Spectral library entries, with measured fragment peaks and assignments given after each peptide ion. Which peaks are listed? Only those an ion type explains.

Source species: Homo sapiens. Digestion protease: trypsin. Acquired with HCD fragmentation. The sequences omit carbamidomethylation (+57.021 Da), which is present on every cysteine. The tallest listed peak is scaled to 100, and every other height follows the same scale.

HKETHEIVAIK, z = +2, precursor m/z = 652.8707
(523.276 100) (b9++)
(1039.579 88) (y9+)
(110.072 63) (imm. H)
(129.103 53) (y1-H2O+)
(266.162 48) (b2+)
(584.342 41) (y10++)
(147.113 36) (y1+)
(579.817 35) (b10++)
(1045.544 29) (b9+)
(260.197 29) (y2+)
(487.756 28) (b8++)
(331.234 27) (y3+)
(910.542 26) (y8+)
(644.369 26) (precursor-H2O++ iso1)
(248.151 24) (b2-H2O+)
(974.510 21) (b8+)
(1167.673 21) (y10+)
(438.222 19) (b7++)
(643.871 19) (precursor-H2O++)
(430.303 17) (y4+)
(130.087 16) (y1-NH3+)
(1158.630 16) (b10+)
(377.194 15) (b3-H2O+)
(381.680 13) (b6++)
(395.205 12) (b3+)
Assignment confidence: 99%

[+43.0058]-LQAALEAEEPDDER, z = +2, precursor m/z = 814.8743
(356.191 100) (b3+)
(427.229 97) (b4+)
(960.389 61) (y8+)
(631.265 61) (y5+)
(1089.428 55) (y9+)
(285.155 49) (b2+)
(1202.515 44) (y10+)
(304.161 35) (y2+)
(889.348 34) (y7+)
(760.308 32) (y6+)
(540.314 24) (b5+)
(1273.549 24) (y11+)
(1344.591 17) (y12+)
(669.356 14) (b6+)
(419.189 10) (y3+)
(1071.413 10) (y9-H2O+)
Assignment confidence: 99%